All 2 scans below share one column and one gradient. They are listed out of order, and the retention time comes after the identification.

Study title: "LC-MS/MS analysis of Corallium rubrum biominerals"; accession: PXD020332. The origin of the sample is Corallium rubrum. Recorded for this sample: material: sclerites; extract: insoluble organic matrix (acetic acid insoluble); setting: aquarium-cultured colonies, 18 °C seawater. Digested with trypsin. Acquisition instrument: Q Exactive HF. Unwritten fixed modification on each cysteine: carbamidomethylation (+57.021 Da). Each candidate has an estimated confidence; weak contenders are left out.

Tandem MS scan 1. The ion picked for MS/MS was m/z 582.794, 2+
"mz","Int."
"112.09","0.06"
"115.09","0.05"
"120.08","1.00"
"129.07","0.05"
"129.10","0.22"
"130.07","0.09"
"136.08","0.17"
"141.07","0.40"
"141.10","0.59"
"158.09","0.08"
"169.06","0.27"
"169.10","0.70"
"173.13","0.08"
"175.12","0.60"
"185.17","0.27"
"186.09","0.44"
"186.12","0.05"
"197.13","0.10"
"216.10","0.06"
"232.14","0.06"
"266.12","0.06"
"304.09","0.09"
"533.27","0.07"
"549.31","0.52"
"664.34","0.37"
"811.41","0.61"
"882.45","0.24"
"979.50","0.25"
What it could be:
- ANPAFN[Deamidated]NFLR (0.95)
Peaks accounted for: 112.09 is Imm-R-NH3; 120.08 is Imm-F; 141.10 is internal PA-CO; 158.09 is a2; 169.06 is b2-NH3; 169.10 is internal PA; 175.12 is y1; 186.09 is b2; 266.12 is b3-NH3; 549.31 is y4; 664.34 is y5; 811.41 is y6; 882.45 is y7; 979.50 is y8
RT: 24.4 min

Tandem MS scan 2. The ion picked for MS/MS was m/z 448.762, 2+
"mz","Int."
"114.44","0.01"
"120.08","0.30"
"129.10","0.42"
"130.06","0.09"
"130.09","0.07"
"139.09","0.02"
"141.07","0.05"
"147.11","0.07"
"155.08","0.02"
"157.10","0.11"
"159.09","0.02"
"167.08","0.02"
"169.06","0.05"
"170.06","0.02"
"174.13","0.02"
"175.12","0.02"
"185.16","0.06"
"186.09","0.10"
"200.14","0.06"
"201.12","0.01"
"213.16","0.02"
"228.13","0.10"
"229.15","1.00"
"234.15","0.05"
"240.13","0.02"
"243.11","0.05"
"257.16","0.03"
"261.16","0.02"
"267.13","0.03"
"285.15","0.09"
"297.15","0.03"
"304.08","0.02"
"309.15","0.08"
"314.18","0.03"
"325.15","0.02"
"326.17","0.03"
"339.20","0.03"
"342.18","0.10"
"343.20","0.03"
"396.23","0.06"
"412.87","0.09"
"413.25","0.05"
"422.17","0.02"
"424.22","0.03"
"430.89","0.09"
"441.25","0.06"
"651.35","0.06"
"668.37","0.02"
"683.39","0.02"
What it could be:
- VGQGVINPL (0.99)
Peaks accounted for: 129.10 is a2; 139.09 is b2-H2O; 157.10 is b2; 185.16 is internal VI-CO; 186.09 is internal GQ; 200.14 is internal IN-CO; 213.16 is internal VI; 228.13 is internal IN; 229.15 is y2; 243.11 is internal GQG; 257.16 is a3; 285.15 is b3; 314.18 is a4; 325.15 is b4-NH3; 326.17 is y3-NH3; 342.18 is b4; 343.20 is y3; 413.25 is a5; 424.22 is b5-NH3; 441.25 is b5; 651.35 is b7-NH3; 668.37 is b7
RT: 25.2 min